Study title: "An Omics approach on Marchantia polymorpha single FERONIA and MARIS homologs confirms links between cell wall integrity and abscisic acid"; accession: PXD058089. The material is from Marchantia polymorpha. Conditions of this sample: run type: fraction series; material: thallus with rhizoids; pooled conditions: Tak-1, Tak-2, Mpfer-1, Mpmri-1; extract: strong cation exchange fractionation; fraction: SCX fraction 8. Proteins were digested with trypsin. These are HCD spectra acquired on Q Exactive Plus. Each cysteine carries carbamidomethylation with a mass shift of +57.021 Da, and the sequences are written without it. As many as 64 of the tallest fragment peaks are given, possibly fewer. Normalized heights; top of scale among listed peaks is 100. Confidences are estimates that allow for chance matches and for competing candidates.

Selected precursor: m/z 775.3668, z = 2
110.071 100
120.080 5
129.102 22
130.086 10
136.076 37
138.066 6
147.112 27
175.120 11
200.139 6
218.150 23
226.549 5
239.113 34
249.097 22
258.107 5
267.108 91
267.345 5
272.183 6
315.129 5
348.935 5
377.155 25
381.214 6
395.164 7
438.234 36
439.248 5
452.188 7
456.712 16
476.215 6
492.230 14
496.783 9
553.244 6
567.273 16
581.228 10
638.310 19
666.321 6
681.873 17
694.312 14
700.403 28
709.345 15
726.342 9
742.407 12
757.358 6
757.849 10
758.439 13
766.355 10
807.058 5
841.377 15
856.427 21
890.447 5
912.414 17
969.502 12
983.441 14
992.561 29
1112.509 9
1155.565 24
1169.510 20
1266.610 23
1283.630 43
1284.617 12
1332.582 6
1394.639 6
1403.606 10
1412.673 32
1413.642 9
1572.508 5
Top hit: HEQGEIFAAEGYAK, probability 99%
Cleavages seen: 13 of 13
Observed mass: 1548.719 Da
Order not fixed by the main ion series: none
Explained peaks: imm(H) = 110.071, b2 = 267.108, y12 = 1283.630, imm(Y) = 136.076, y4 = 438.234, a2 = 239.113, y13 = 1412.673, y1 = 147.112, b3-H2O = 377.155, y11 = 1155.565, y12-NH3 = 1266.610, y2 = 218.150, b2-H2O = 249.097, y1-H2O = 129.102, y8 = 856.427, b11 = 1169.510, y6 = 638.310, b8 = 912.414, y5 = 567.273, b8²⁺ = 456.712, y7 = 709.345, b7 = 841.377, b9²⁺ = 492.230, b9 = 983.441, b6 = 694.312, y9 = 969.502, b5 = 581.228, b13 = 1403.606, prec-H2O²⁺ = 766.355, y1-NH3 = 130.086, b10 = 1112.509, b3 = 395.164, b4 = 452.188, b12 = 1332.582, y2-H2O = 200.139, y13-H2O = 1394.639, y3 = 381.214, a6 = 666.321, imm(F) = 120.080, internal-EQG = 315.129, internal-EQ = 258.107